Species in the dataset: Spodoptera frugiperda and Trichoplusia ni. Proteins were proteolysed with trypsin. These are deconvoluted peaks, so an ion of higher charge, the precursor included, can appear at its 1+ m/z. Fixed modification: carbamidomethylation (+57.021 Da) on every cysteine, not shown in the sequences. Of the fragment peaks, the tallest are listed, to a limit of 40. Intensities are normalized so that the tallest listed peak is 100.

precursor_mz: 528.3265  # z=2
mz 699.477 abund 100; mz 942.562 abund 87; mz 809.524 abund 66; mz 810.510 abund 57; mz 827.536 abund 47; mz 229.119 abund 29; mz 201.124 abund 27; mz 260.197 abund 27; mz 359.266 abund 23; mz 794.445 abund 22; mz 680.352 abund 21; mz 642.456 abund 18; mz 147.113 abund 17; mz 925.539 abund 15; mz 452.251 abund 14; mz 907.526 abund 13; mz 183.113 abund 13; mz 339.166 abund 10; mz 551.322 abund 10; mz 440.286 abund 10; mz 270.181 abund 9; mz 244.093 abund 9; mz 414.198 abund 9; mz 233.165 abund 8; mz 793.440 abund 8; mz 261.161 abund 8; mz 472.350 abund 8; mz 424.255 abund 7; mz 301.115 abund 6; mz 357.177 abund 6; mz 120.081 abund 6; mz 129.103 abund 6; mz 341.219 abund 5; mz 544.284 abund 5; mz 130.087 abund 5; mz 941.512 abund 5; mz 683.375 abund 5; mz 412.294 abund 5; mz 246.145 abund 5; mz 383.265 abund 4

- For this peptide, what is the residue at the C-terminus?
  Lysine, i.e. K.

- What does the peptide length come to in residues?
  It has 10 residues.

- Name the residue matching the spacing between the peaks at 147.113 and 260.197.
  The observed gap, 113.084, agrees with the residue mass of leucine or isoleucine (L/I), 113.084.

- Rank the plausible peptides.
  {"LDQGIGLVLK": "firm"}

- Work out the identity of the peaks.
  699.48 (y7), 942.56 (y9), 810.51 (y8-NH3), 827.54 (y8), 229.12 (b2), 201.12 (a2), 260.20 (y2), 359.27 (y3), 642.46 (y6), 147.11 (y1), 925.54 (y9-NH3), 339.17 (b3-H2O), 270.18 (internal GLV), 244.09 (internal DQ), 414.20 (b4), 472.35 (y4), 301.12 (internal DQG), 357.18 (b3), 129.10 (y1-H2O), 341.22 (internal GIGL), 130.09 (y1-NH3), 383.27 (internal IGLV)

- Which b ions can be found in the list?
  b2, b3 and b4.

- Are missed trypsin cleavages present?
  No site was missed.